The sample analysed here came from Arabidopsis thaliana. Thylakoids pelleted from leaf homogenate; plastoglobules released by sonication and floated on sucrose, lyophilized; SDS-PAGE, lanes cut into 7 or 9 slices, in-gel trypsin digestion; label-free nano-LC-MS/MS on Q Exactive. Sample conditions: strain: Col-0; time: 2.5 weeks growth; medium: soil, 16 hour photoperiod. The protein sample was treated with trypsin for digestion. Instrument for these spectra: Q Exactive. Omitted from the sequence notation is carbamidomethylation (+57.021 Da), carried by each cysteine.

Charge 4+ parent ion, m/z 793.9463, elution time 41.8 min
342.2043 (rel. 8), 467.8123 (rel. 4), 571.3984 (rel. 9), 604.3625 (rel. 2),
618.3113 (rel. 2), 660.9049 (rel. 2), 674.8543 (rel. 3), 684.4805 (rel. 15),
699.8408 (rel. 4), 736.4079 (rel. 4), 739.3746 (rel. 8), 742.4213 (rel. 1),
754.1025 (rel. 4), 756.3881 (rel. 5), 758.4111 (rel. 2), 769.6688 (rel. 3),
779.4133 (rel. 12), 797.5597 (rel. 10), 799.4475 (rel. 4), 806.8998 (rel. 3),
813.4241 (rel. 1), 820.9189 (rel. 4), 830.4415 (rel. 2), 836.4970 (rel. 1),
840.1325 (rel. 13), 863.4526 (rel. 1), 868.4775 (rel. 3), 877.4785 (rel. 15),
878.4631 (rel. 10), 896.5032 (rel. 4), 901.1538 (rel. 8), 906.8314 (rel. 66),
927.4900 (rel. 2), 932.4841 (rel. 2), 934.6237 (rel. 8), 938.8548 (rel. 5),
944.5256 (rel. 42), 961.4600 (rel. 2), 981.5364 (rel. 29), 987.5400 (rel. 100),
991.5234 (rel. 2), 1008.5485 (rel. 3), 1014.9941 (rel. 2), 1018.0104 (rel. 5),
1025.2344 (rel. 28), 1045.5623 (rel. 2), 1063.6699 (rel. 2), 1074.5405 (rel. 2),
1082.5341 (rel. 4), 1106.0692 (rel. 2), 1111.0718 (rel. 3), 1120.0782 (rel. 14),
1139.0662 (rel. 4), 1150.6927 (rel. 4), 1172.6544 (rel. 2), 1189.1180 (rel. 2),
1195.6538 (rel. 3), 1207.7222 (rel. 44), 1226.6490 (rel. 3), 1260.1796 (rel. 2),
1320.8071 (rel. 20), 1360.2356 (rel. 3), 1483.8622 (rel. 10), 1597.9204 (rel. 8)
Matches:
1. VLELSLEEARQLGHNYIGSEHLLLGLLR [99%]
Modified residues: none
Chemical formula: C142H234N40O42
Intensity explained: 74%
Bonds covered: 17 of 27
Measured neutral mass: 3171.756 Da
Stretches of unproven order: S5-L6, A9-L12, G13-H14, L24-R28
Explained peaks: 342.20 -> b3 | 467.81 -> y8(2+) | 571.40 -> y5 | 604.36 -> y11(2+) | 660.90 -> y12(2+) | 684.48 -> y6 | 754.10 -> y20(3+) | 779.41 -> b14-H2O(2+) | 797.56 -> y7 | 799.45 -> y14(2+) | 830.44 -> b22(3+) | 840.13 -> y22(3+) | 896.50 -> y16(2+) | 906.83 -> y24(3+) | 934.62 -> y8 | 944.53 -> y25(3+) | 987.54 -> y26(3+) | 1008.55 -> y18-NH3(2+) | 1025.23 -> y27(3+) | 1063.67 -> y9 | 1111.07 -> b20-H2O(2+) | 1120.08 -> b20(2+) | 1150.69 -> y10 | 1207.72 -> y11 | 1320.81 -> y12 | 1483.86 -> y13 | 1597.92 -> y14